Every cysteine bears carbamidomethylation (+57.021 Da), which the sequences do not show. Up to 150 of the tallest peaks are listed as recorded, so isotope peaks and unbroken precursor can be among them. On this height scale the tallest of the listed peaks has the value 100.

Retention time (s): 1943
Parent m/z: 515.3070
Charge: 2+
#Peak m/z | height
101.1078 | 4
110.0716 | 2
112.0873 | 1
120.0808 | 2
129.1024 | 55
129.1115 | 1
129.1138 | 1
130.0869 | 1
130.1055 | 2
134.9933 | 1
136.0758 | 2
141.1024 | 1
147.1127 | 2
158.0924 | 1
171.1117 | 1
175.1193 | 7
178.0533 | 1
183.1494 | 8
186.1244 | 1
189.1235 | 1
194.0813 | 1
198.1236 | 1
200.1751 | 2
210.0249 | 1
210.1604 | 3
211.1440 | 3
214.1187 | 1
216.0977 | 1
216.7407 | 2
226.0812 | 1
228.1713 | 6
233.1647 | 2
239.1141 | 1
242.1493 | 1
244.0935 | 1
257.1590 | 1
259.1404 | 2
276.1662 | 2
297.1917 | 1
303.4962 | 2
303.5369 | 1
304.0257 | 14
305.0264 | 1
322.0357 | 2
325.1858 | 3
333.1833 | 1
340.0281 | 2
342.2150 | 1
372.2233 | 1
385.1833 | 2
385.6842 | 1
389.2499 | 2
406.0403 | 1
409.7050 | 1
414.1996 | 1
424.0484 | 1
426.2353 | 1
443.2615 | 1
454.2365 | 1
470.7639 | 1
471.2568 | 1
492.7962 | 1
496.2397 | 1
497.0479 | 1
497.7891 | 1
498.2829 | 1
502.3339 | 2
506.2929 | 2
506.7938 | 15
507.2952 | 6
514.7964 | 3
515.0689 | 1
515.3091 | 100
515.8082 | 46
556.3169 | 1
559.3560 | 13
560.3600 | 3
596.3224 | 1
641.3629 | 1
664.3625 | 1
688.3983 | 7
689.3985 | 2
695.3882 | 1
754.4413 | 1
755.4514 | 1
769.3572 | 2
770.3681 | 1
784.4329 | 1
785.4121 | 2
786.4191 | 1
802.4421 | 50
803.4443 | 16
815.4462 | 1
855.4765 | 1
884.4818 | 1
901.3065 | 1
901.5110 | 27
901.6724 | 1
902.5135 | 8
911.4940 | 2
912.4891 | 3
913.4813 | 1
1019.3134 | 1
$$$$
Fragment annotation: 175.12 is y(1), 276.17 is y(2), 389.25 is y(3), 502.33 is y(4), 559.36 is y(5), 688.40 is y(6), 802.44 is y(7), 901.51 is y(8), 228.17 is b(2), 342.22 is b(3), 471.26 is b(4), 641.36 is b(6), 754.44 is b(7), 158.09 is y(1)-NH3, 259.14 is y(2)-NH3, 372.22 is y(3)-NH3, 784.43 is y(7)-H2O, 785.41 is y(7)-NH3, 884.48 is y(8)-NH3, 210.16 is b(2)-H2O, 211.14 is b(2)-NH3, 325.19 is b(3)-NH3, 101.11 is a(1), 200.18 is a(2), 443.26 is a(4), 506.79 is p-NH3^2+, 515.31 is p^2+, 171.11 is GL internal, 186.12 is VN-CO internal, 214.12 is VN internal, 216.10 is NE-CO internal, 226.08 is NE-H2O internal, 244.09 is NE internal, 414.20 is NEGL internal, 112.09 is imm R-NH3, 129.11 is imm R, 507.30 is p-NH3^2+ iso1, 515.81 is p^2+ iso1, 560.36 is y(5) iso1, 689.40 is y(6) iso1, 755.45 is b(7) iso1, 786.42 is y(7)-NH3 iso1, 803.44 is y(7) iso1, 902.51 is y(8) iso1
Top hit: KVNEGLLTR
Confidence in the match: 0.99
Modifications: none | Calculated monoisotopic mass: 1028.5978 Da | Precursor error: +1.6 ppm | Explained intensity: 71% | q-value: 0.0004 | Neutral mass: 1028.599 Da | Order not fixed by the main ion series: none

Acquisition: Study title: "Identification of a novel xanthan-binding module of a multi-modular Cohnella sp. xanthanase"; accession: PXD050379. Source species: Cohnella sp. Sample conditions: strain: 56 VKM B-36720; genome: JAZDQE000000000; material: culture supernatant (secretome); extract: in-gel tryptic digest. The digesting enzyme was trypsin. Mass spectrometer Q Exactive HF, fragmentation HCD.